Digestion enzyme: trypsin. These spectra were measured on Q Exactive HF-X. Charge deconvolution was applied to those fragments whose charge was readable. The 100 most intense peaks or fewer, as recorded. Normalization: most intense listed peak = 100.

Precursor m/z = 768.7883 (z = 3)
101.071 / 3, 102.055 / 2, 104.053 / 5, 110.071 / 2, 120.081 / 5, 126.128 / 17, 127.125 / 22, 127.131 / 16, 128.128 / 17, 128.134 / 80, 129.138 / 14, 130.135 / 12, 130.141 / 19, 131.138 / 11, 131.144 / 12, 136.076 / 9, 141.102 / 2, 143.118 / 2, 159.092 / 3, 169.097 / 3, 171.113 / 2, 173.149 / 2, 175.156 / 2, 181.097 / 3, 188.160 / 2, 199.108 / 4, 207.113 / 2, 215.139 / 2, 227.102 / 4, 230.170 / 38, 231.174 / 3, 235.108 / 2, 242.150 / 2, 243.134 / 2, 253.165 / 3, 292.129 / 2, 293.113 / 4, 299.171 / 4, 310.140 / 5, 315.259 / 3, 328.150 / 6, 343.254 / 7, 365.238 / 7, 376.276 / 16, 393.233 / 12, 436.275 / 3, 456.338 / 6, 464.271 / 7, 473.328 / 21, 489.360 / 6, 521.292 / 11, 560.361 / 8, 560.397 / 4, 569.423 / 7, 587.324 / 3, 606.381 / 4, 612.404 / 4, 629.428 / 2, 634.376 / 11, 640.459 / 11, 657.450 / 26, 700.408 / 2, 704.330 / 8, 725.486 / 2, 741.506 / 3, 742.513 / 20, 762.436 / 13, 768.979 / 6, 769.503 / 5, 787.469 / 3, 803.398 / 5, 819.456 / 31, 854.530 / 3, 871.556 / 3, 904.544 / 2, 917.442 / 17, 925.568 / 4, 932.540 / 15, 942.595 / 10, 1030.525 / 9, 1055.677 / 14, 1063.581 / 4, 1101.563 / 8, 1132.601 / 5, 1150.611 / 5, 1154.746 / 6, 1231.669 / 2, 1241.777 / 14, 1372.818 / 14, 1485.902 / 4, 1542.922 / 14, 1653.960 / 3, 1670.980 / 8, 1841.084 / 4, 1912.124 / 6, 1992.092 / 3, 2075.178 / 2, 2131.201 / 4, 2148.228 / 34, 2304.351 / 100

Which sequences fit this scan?
[TMT6plex]-YAGLQGLMSVLAEIRPK[TMT6plex]
Match confidence: 0.99

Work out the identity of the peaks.
- 2304.351: prec
- 128.134: tag reporter
- 230.170: intact tag
- 819.456: b6
- 127.125: tag reporter
- 473.328: y2
- 742.513: y4
- 130.141: tag reporter
- 128.128: tag reporter
- 126.128: tag reporter
- 127.131: tag reporter
- 376.276: y1
- 932.540: b7
- 1055.677: y7
- 129.138: tag reporter
- 1542.922: y12
- 1241.777: y9
- 1372.818: y10
- 762.436: b5
- 131.144: tag reporter
- 130.135: tag reporter
- 393.233: b1
- 521.292: b3
- 634.376: b4
- 131.138: tag reporter
- 942.595: y6
- 136.076: imm Y
- 1670.980: y13
- 365.238: a1
- 464.271: b2
- 1912.124: y16
- 1154.746: y8
- 1150.611: b9
- 1132.601: b9-H2O
- 104.053: imm M
- 1841.084: y15
- 1063.581: b8
- 925.568: y6-NH3
- 299.171: internal GLQ
- 606.381: a4
- 612.404: y3-NH3
- 1485.902: y11
- 101.071: imm Q
- 871.556: y5
- 231.174: intact tag isotope
- 1653.960: y13-NH3
- 854.530: y5-NH3
- 171.113: internal GL
- 1231.669: b10-H2O
- 102.055: imm E
- 242.150: internal LQ
- 904.544: a7
- 243.134: internal EI
- 725.486: y4-NH3
- 215.139: internal EI-CO
- 629.428: y3
- 143.118: internal GL-CO

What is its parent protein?
Glycogen debranching enzyme (AGL, P35573), residues 933 to 949.

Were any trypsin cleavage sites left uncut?
Count: 0.

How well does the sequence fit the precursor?
Expected m/z 768.7886; deviation -0.4 ppm.

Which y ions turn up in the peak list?
y1, y2, y3, y4, y5, y6, y7, y8, y9, y10, y11, y12, y13, y15 and y16.